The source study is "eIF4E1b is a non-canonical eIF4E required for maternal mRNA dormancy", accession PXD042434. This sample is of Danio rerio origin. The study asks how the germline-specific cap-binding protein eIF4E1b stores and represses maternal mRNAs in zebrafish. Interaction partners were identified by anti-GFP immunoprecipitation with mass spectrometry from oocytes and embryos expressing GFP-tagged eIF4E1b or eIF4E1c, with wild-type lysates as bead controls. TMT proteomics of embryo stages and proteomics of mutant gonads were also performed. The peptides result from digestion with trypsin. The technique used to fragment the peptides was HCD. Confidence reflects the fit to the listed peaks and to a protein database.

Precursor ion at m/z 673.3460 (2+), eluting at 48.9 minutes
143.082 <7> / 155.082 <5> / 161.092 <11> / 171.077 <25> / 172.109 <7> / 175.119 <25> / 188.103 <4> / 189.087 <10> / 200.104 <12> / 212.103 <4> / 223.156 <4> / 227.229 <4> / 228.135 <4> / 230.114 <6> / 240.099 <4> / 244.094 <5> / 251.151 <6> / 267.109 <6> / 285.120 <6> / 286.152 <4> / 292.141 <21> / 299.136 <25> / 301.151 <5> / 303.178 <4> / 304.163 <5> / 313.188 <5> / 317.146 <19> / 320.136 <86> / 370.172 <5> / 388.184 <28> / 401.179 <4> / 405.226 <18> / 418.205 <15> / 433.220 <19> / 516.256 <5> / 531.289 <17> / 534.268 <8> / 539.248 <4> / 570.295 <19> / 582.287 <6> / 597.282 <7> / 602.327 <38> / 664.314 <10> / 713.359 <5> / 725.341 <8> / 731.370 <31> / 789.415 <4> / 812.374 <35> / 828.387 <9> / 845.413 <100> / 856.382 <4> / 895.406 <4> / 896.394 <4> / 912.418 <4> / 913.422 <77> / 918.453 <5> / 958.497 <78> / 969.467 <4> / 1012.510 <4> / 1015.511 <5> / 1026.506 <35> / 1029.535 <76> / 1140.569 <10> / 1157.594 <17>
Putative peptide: STQALNEALNER [0.90]
Modifications: none
Chemical formula: C54H92N18O22
Cleavages seen: 10 of 11
Organism: Danio rerio
Measured neutral mass: 1344.677 Da
Assignments: 161.092 = a2, 171.077 = b2-H2O, 172.109 = internal-QA-CO, 175.119 = y1, 189.087 = b2, 200.104 = internal-QA, 212.103 = internal-TQ-H2O, 228.135 = internal-LN, 230.114 = internal-TQ, 244.094 = internal-NE, 286.152 = y2-H2O, 299.136 = b3-H2O, 301.151 = internal-TQA, 304.163 = y2, 313.188 = internal-QAL, 317.146 = b3, 370.172 = b4-H2O, 388.184 = b4, 401.179 = y3-NH3, 418.205 = y3, 531.289 = y4, 570.295 = y10-H2O^2, 602.327 = y5, 713.359 = y6-H2O, 731.370 = y6, 828.387 = y7-NH3, 845.413 = y7, 958.497 = y8, 1012.510 = y9-NH3, 1029.535 = y9, 1140.569 = y10-NH3, 1157.594 = y10